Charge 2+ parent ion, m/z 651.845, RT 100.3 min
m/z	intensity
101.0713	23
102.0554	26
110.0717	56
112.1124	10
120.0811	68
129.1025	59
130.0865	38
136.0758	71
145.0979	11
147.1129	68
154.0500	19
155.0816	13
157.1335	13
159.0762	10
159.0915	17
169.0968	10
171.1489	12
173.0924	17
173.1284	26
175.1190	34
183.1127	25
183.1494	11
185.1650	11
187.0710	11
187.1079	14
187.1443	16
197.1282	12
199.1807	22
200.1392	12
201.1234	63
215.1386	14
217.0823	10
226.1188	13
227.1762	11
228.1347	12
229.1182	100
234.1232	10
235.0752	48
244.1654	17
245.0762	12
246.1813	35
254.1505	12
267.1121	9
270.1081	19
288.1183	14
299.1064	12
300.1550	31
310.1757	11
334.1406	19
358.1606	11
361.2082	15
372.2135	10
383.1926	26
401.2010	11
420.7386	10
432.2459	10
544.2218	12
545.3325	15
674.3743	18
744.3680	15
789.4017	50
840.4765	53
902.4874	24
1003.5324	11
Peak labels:
mz,ion
102.0554,imm. E
129.1025,y1-H2O
130.0865,y1-NH3
147.1129,y1
201.1234,a2
229.1182,b2
246.1813,y2
270.1081,internal-DAT-H2O
288.1183,internal-DAT
300.1550,b3
358.1606,internal-LN[Deamidated]E
361.2082,y3
383.1926,b4-H2O
401.2010,b4
432.2459,y4
545.3325,y5
674.3743,y6
789.4017,y7
902.4874,y8
1003.5324,y9
Call: LDATLN[Deamidated]ELADVK
Conf.: very strong, 99%
Modifications: deamidation on N6
Elemental formula: C56H95N13O22
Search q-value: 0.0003
Species: Caenorhabditis elegans
Neutral mass: 1301.675 Da

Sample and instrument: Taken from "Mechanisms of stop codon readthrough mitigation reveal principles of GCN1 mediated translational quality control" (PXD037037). Species in the dataset: Caenorhabditis elegans and Homo sapiens. Worm lysates were used for GFP-Trap or UV-crosslinked biotinylated-probe mRNA pull-down. Bound proteins were digested on-bead with the iST kit (trypsin) and measured label-free on a Q Exactive HF. The proteins had been digested by trypsin. Measured on Q Exactive HF (HCD).